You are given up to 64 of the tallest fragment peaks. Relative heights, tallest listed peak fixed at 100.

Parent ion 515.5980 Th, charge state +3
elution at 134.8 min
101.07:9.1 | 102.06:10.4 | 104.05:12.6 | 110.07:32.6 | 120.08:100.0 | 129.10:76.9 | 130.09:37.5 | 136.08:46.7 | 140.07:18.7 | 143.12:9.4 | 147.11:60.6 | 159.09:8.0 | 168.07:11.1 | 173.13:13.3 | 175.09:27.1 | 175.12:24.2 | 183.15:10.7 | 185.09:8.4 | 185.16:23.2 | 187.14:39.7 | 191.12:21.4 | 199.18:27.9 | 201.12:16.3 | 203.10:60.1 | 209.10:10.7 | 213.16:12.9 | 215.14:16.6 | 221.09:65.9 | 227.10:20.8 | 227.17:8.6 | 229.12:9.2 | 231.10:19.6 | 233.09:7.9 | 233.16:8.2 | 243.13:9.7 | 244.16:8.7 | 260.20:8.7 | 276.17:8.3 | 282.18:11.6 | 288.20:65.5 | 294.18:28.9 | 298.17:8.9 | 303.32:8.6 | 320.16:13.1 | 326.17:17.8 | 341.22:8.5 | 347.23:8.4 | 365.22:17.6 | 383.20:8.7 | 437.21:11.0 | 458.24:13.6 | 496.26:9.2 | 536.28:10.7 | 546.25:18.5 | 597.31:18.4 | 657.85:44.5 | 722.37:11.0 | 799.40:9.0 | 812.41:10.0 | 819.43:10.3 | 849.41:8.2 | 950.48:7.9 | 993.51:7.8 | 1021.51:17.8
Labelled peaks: 147.11 is y1; 294.18 is y2; 365.22 is y3; 496.26 is y4; 597.31 is y5; 657.85 is y11++; 722.37 is y12++; 231.10 is b2; 849.41 is b7; 129.10 is y1-H2O; 130.09 is y1-NH3; 276.17 is y2-H2O; 203.10 is a2; 102.06 is immonium E; 104.05 is immonium M; 120.08 is immonium F
Best hit: TETVRDFVTMAFK
Confidence in the match: confident
Mods: none | Formula: C69H109N17O21S | Theoretical neutral mass: 1543.7705 Da | Error: +1.1 ppm | Explained intensity: 39% | Backbone bonds with an ion: 8 of 12 | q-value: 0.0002

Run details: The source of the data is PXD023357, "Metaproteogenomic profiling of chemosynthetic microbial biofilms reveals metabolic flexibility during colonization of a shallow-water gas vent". Sample details: organism: microbial mat metagenome (Epsilon- and Gammaproteobacteria); material: filamentous microbial biofilm; setting: shallow-water marine gas vent, about 3 m depth; extract: total protein, Laemmli buffer and urea, in-gel trypsin digest; method: label-free nanoLC-MS/MS, C18, Q Exactive HF, data-dependent acquisition. Digestion was done with trypsin.